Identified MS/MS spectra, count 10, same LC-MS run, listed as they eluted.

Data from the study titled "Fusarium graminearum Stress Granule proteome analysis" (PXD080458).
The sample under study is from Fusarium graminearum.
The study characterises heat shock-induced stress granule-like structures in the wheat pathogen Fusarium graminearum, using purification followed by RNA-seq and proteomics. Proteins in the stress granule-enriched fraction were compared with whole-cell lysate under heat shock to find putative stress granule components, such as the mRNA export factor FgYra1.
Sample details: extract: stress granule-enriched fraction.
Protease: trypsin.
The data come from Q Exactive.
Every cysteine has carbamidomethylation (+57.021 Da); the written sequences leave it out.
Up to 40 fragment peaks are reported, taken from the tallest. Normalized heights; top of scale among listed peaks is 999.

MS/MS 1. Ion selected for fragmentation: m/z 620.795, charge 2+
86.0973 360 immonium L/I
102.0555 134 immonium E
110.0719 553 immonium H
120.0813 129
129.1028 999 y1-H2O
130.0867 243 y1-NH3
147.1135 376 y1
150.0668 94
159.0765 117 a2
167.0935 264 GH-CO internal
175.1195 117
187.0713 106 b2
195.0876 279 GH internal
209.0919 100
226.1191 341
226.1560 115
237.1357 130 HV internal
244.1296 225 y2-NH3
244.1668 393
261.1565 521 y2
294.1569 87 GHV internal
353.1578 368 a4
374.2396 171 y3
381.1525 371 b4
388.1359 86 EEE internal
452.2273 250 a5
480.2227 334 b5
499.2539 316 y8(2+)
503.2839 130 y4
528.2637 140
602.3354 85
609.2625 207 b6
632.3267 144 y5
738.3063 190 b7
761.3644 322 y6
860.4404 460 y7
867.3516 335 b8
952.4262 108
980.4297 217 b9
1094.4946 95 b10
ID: GEGHVEEELNK (99%)

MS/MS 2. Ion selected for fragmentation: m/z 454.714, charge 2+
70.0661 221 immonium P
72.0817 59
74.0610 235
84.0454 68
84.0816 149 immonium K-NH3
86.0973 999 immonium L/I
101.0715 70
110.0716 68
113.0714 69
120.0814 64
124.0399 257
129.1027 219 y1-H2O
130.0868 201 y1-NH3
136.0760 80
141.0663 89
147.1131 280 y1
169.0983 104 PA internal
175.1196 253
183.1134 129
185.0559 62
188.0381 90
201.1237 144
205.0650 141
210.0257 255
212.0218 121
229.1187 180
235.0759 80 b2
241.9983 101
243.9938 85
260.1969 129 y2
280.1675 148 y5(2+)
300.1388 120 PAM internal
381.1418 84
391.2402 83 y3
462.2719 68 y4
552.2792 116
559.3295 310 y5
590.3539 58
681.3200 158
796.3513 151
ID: M(ox)SDPAMIK (99%)

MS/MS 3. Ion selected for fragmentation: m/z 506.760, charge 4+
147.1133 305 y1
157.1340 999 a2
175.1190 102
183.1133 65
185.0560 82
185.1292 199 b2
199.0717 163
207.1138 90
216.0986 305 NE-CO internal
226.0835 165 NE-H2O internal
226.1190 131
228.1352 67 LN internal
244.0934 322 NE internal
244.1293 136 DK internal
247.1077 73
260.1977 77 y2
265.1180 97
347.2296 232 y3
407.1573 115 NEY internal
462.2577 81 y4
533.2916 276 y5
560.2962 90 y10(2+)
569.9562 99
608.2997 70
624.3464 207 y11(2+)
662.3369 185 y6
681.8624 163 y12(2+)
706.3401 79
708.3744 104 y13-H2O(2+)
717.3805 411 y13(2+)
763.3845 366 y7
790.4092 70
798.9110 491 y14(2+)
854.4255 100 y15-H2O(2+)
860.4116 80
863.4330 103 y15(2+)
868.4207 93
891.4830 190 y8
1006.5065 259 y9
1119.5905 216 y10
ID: ALNEYADKLDKTEADSIK (99%)

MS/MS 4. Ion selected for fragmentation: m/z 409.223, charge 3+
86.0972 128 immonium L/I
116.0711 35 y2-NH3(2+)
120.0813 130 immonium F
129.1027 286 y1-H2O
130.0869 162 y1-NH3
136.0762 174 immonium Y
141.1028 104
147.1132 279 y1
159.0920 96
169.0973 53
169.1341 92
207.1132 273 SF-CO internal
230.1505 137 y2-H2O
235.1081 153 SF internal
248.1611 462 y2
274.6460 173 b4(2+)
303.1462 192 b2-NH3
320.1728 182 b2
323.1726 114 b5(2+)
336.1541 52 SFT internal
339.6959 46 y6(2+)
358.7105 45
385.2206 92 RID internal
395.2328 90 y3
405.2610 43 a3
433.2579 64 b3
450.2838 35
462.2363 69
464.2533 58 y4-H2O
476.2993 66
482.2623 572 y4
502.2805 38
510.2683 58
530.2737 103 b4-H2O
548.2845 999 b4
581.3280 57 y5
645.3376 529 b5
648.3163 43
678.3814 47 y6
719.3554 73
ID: YRIDPVSFTK (99%)

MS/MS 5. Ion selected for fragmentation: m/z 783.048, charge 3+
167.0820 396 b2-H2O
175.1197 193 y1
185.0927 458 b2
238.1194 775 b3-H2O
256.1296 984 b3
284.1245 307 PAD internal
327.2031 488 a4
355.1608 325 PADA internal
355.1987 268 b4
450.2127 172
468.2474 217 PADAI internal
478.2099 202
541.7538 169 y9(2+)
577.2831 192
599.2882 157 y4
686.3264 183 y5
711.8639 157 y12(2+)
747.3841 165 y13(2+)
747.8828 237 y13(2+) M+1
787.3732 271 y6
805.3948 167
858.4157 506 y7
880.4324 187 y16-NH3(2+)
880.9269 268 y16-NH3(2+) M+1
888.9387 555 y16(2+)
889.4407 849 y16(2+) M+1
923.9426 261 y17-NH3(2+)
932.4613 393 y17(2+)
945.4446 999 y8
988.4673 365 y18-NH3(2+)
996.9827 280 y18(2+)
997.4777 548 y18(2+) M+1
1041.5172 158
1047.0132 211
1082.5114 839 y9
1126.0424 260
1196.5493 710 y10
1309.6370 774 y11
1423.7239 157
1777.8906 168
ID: PSAVESPADAILNHSATSYNFR (99%)

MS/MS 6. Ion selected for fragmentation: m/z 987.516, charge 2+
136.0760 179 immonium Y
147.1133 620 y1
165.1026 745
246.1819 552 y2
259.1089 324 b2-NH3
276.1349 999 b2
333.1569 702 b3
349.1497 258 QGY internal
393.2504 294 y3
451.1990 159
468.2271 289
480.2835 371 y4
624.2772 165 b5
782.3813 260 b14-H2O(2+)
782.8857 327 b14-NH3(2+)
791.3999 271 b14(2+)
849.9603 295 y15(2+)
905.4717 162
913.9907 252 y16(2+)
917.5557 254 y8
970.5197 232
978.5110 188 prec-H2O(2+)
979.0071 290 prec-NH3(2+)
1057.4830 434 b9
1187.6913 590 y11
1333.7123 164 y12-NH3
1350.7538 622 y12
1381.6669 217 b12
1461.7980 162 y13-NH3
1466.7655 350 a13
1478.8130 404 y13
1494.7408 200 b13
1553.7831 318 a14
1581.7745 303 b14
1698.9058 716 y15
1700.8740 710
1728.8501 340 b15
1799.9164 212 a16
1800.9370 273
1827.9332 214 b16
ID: FQGYQYGGRPLNLSFVK (99%)

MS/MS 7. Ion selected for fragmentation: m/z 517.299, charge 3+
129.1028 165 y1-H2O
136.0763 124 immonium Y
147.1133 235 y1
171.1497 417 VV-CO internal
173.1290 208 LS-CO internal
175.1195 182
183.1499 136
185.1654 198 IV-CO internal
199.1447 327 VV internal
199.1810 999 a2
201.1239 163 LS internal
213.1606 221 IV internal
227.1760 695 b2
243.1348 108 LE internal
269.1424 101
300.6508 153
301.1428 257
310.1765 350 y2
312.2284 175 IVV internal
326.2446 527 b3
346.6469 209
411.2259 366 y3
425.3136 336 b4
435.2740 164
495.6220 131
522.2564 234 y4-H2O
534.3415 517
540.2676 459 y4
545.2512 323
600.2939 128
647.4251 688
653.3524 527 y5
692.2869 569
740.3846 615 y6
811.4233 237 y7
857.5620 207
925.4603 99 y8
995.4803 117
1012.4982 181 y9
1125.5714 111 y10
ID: LIVVLSNASLETYK (99%)
Likely co-fragmented peptide: LRDCM(ox)PLIVFIR (3+, m/z 516.95): 175.12: y1, 435.27: y3, 534.34: y4, 545.25: b4, 647.43: y5, 692.29: b5, 857.56: y7

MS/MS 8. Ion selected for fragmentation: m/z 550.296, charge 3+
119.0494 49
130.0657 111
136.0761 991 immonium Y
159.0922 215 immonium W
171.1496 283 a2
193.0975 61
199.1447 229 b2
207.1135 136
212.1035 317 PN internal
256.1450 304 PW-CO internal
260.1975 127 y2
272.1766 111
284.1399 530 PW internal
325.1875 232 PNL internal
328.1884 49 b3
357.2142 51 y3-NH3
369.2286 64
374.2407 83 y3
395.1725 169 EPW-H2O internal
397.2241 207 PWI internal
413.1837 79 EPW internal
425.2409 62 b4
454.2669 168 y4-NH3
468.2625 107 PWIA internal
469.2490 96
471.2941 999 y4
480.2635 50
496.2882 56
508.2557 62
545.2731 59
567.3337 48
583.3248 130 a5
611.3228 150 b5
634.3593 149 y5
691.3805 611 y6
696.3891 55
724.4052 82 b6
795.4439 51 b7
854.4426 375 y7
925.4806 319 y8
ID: VVEPWIAYGYPNLK (99%)

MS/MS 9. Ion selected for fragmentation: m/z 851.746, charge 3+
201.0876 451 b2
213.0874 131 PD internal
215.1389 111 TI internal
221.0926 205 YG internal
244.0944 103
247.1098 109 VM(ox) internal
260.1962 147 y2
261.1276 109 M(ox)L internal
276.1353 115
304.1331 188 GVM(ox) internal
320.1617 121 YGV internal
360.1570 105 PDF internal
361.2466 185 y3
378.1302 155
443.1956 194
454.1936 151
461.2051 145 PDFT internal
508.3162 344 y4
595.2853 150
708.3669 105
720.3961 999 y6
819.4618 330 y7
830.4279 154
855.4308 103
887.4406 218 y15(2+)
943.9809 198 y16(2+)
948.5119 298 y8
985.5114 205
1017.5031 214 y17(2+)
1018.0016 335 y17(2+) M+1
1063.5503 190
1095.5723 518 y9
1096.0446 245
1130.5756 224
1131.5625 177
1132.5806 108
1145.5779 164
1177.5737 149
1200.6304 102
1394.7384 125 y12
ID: AEYGVM(ox)LDTYGNKFEVPDFTIK (99%)

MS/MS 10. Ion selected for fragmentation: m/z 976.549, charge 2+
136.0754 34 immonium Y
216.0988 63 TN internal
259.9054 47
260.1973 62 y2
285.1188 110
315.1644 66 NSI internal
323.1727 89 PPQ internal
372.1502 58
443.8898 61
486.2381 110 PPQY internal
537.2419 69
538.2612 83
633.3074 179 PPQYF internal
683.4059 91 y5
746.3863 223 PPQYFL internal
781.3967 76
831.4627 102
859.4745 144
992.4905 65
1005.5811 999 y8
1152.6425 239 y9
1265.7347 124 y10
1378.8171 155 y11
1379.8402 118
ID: ASTNSIILFPPQYFLLK (90%)